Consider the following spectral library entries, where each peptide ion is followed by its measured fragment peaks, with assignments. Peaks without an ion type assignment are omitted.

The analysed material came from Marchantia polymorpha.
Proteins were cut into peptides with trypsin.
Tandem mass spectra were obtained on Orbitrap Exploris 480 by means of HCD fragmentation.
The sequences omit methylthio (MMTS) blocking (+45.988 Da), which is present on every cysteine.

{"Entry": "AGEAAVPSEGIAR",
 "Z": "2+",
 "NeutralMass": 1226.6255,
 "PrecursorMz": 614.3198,
 "peakList": [[129.066, 7, "b(2)"], [143.081, 3, "int(AA)"], [143.118, 1, "int(AV-CO)"], [171.113, 1, "int(AV)"], [175.119, 4, "y(1)"], [187.071, 3, "int(GE)"], [197.128, 2, "int(VP)"], [201.087, 5, "int(EA)"], [242.149, 2, "int(AAV)"], [258.108, 19, "b(3)"], [272.124, 2, "int(EAA)"], [301.150, 2, "a(4)"], [311.135, 3, "b(4)-H2O"], [329.145, 13, "b(4)"], [365.199, 3, "y(7)²⁺"], [372.187, 5, "a(5)"], [382.171, 4, "b(5)-H2O"], [400.182, 15, "b(5)"], [416.261, 5, "y(4)"], [471.255, 3, "a(6)"], [484.240, 1, "int(PSEGI)"], [499.251, 2, "b(6)"], [632.338, 2, "y(6)"], [711.375, 3, "y(7)-H2O"], [712.365, 3, "y(7)-NH3"], [729.388, 100, "y(7)"], [828.456, 18, "y(8)"], [899.493, 17, "y(9)"], [970.530, 6, "y(10)"]]}
How sure: 99%

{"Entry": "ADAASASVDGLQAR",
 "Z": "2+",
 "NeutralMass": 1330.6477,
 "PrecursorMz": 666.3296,
 "peakList": [[143.081, 10, "int(AA)"], [159.076, 22, "a(2)"], [175.119, 14, "y(1)"], [187.071, 39, "b(2)"], [228.098, 3, "int(SAS-H2O)"], [230.113, 13, "a(3)"], [240.097, 7, "b(3)-H2O"], [246.109, 3, "int(SAS)"], [246.156, 9, "y(2)"], [258.108, 82, "b(3)"], [301.150, 9, "a(4)"], [311.135, 4, "b(4)-H2O"], [329.145, 11, "b(4)"], [345.139, 8, "int(DAAS)"], [357.188, 5, "y(3)-NH3"], [374.214, 8, "y(3)"], [388.182, 3, "a(5)"], [398.166, 21, "b(5)-H2O"], [416.177, 8, "b(5)"], [469.204, 4, "b(6)-H2O"], [544.319, 70, "y(5)"], [642.323, 2, "y(6)-NH3"], [659.346, 55, "y(6)"], [758.415, 31, "y(7)"], [827.438, 3, "y(8)-H2O"], [845.446, 100, "y(8)"], [898.475, 3, "y(9)-H2O"], [916.483, 60, "y(9)"], [985.504, 10, "y(10)-H2O"], [1003.515, 96, "y(10)"], [1056.540, 5, "y(11)-H2O"], [1074.552, 24, "y(11)"], [1145.586, 5, "y(12)"]]}
How sure: 99%

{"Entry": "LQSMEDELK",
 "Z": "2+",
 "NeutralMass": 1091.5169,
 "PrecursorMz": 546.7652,
 "peakList": [[129.102, 13, "y(1)-H2O"], [130.086, 9, "y(1)-NH3"], [147.113, 20, "y(1)"], [191.085, 7, "int(SM-CO)"], [214.155, 4, "a(2)"], [216.097, 3, "int(QS)"], [219.079, 9, "int(SM)"], [225.123, 22, "b(2)-NH3"], [227.066, 2, "int(ED-H2O)"], [242.149, 33, "b(2)"], [242.185, 3, "y(2)-H2O"], [245.076, 10, "int(ED)"], [260.196, 25, "y(2)"], [261.090, 4, "int(ME)"], [311.171, 3, "b(3)-H2O"], [329.181, 4, "b(3)"], [330.111, 6, "int(SME-H2O)"], [348.121, 5, "int(SME)"], [356.108, 4, "int(EDE-H2O)"], [371.228, 11, "y(3)-H2O"], [374.118, 9, "int(EDE)"], [376.116, 4, "int(MED)"], [389.239, 10, "y(3)"], [463.148, 9, "int(SMED)"], [481.217, 15, "y(8)-H2O²⁺"], [504.265, 15, "y(4)"], [505.160, 4, "int(MEDE)"], [615.297, 7, "y(5)-H2O"], [633.308, 18, "y(5)"], [687.264, 3, "b(6)-NH3"], [764.348, 16, "y(6)"], [833.368, 5, "y(7)-H2O"], [851.380, 100, "y(7)"], [961.427, 5, "y(8)-H2O"], [962.412, 26, "y(8)-NH3"], [979.439, 7, "y(8)"]]}
How sure: 99%

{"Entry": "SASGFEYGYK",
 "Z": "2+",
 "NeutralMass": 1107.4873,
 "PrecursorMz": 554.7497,
 "peakList": [[120.081, 20, "imm. F"], [129.102, 15, "y(1)-H2O"], [130.086, 8, "y(1)-NH3"], [131.081, 100, "a(2)"], [136.075, 13, "imm. Y"], [145.061, 4, "int(SG)"], [147.113, 16, "y(1)"], [159.076, 46, "b(2)"], [177.102, 3, "int(GF-CO)"], [205.097, 4, "int(GF)"], [228.097, 3, "b(3)-H2O"], [246.108, 4, "b(3)"], [274.118, 4, "int(SGF-H2O)"], [277.118, 5, "int(FE)"], [292.129, 5, "int(SGF)"], [310.176, 9, "y(2)"], [367.197, 20, "y(3)"], [403.688, 3, "y(6)²⁺"], [421.171, 5, "int(SGFE)"], [530.260, 26, "y(4)"], [641.291, 5, "y(5)-H2O"], [659.303, 17, "y(5)"], [806.370, 13, "y(6)"], [863.392, 22, "y(7)"], [932.412, 3, "y(8)-H2O"], [950.423, 40, "y(8)"]]}
How sure: 99%

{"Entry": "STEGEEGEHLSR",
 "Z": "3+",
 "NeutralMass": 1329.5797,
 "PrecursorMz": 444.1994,
 "peakList": [[158.092, 18, "y(1)-NH3"], [161.092, 81, "a(2)"], [171.076, 50, "b(2)-H2O"], [175.119, 32, "y(1)"], [189.087, 42, "b(2)"], [256.650, 48, "y(4)²⁺"], [262.151, 67, "y(2)"], [349.683, 42, "y(6)²⁺"], [375.234, 62, "y(3)"], [405.198, 49, "y(7)-H2O²⁺"], [414.206, 24, "y(7)²⁺"], [507.235, 70, "y(9)²⁺"], [512.294, 63, "y(4)"], [562.751, 43, "y(10)-H2O²⁺"], [698.357, 100, "y(6)"], [827.399, 64, "y(7)"], [1013.466, 21, "y(9)"]]}
How sure: 99%

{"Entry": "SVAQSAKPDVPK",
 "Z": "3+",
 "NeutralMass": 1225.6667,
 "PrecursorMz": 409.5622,
 "peakList": [[129.102, 23, "y(1)-H2O"], [130.086, 3, "y(1)-NH3"], [143.118, 1, "int(VA-CO)"], [147.113, 8, "y(1)"], [159.076, 1, "int(SA)"], [159.113, 100, "a(2)"], [171.112, 1, "int(VA)"], [172.108, 1, "int(AQ-CO)"], [187.107, 17, "b(2)"], [197.128, 1, "int(VP)"], [200.103, 13, "int(AQ)"], [200.139, 2, "int(AK)"], [213.087, 3, "int(PD)"], [226.155, 7, "y(2)-H2O"], [244.165, 32, "y(2)"], [258.145, 1, "b(3)"], [269.124, 3, "int(AQS-H2O)"], [287.135, 4, "int(AQS)"], [287.169, 2, "int(SAK)"], [312.154, 6, "int(PDV)"], [343.233, 7, "y(3)"], [358.171, 1, "int(AQSA)"], [421.242, 6, "y(8)²⁺"], [440.249, 5, "y(4)-H2O"], [476.265, 3, "y(9)-H2O²⁺"], [476.759, 6, "y(9)-NH3²⁺"], [485.272, 2, "y(9)²⁺"], [520.789, 11, "y(10)²⁺"], [555.312, 15, "y(5)"], [570.325, 2, "y(11)²⁺"], [683.408, 4, "y(6)"], [754.444, 4, "y(7)"], [769.420, 1, "b(8)"], [841.476, 17, "y(8)"]]}
How sure: 99%